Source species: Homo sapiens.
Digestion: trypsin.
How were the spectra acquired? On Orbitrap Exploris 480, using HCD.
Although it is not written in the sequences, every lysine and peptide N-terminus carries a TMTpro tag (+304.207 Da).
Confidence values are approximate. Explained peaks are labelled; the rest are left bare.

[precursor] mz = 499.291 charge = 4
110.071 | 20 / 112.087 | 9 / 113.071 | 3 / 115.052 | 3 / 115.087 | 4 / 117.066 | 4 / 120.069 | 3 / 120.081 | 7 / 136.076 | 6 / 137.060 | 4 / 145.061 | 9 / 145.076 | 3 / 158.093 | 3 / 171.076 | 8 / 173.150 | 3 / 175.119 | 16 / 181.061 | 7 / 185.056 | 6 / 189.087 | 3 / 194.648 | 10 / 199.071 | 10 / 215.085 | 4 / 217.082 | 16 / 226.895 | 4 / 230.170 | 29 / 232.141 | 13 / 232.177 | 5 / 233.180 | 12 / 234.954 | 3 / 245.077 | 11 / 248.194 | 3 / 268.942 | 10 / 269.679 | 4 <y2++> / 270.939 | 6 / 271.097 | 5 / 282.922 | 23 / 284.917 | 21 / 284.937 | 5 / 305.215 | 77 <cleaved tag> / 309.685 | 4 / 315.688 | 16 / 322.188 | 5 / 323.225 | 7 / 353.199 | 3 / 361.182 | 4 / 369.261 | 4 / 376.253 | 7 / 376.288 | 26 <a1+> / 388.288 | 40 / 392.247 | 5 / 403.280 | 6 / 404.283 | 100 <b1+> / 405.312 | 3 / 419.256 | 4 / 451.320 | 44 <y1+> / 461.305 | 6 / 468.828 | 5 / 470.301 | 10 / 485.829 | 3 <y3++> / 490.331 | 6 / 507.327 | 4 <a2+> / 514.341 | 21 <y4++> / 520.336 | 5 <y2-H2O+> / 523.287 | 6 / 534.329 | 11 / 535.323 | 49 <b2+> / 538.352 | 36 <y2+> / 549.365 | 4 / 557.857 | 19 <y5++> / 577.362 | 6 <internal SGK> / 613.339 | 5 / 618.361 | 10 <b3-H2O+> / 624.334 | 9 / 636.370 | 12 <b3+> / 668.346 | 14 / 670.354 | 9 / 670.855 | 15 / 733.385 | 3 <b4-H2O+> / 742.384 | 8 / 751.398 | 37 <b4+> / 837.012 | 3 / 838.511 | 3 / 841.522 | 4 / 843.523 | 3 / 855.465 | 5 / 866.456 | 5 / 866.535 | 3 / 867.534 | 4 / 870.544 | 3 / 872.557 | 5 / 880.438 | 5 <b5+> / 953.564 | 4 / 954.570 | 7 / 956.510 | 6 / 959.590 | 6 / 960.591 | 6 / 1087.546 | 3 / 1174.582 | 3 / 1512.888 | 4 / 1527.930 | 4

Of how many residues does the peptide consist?
10 amino acid residues.

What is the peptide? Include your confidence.
1) VMTDESGKSK [99%]

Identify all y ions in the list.
y1, y2, y3, y4 and y5.

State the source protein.
Polyadenylate-binding protein 1 (PABPC1, P11940), residues 222 to 231 (shared; other genes: 1).